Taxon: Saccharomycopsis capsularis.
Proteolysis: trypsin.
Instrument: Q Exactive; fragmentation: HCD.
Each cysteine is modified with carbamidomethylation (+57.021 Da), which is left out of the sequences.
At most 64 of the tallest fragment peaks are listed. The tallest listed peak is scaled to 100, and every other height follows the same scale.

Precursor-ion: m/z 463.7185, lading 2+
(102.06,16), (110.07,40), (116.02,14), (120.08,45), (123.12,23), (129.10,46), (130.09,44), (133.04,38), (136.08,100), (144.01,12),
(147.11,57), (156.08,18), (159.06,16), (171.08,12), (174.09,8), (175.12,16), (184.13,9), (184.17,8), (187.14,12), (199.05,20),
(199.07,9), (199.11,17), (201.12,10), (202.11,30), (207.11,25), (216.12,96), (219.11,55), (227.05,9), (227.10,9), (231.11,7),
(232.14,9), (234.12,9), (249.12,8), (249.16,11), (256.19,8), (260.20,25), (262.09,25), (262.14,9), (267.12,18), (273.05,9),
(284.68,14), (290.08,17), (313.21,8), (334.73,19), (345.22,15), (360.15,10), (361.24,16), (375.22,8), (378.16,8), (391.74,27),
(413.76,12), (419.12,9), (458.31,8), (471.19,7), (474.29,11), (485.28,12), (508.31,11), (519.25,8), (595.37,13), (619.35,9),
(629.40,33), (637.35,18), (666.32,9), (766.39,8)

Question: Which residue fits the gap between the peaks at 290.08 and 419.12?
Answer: The spacing of 129.04 matches glutamate (E), whose residue mass is 129.04.

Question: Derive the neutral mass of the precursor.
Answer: A neutral mass of 925.422 Da follows from (m/z − 1.00728) × 2.

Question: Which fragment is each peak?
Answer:
mz,ion
147.11,y(1)
129.10,y(1)-H2O
120.08,Imm-F
130.09,y(1)-NH3
133.04,a(1)
262.09,a(2)
260.20,y(2)
637.35,y(5)
290.08,b(2)
102.06,Imm-E
361.24,y(3)
508.31,y(4)
360.15,int(EFT-H2O)
419.12,b(3)
619.35,y(5)-H2O
766.39,y(6)
378.16,int(EFT)

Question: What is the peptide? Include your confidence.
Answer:
1) CEEFTLK (almost certain)

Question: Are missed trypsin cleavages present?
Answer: No, none.

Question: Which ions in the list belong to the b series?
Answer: b2 and b3.

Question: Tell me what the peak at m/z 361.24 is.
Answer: The ion y(3) accounts for m/z 361.24: the last 3 residues (TLK), charge 1+.